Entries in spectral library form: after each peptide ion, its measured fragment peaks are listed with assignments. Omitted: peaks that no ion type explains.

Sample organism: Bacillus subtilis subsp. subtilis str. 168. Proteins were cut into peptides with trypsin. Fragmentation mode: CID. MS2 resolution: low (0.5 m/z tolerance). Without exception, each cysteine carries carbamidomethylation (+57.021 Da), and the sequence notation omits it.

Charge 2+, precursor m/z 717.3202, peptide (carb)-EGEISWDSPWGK
359.1	395 = b3
472.2	386 = b4
487.3	560 = y4
488.3	155 = y4 iso1
559.3	176 = b5
574.4	267 = y5
631.5	310 = y11++
689.4	737 = y6
690.4	264 = y6 iso1
708.3	356 = parent-H2O++
727.3	179 = b6-H2O
875.5	528 = y7
876.5	182 = y7 iso1
944.5	271 = y8-H2O
945.6	173 = y8-H2O iso1
947.5	299 = b8
962.5	999 = y8
963.6	441 = y8 iso1
1075.6	328 = y9
1261.6	186 = y11
Probability correct: 90%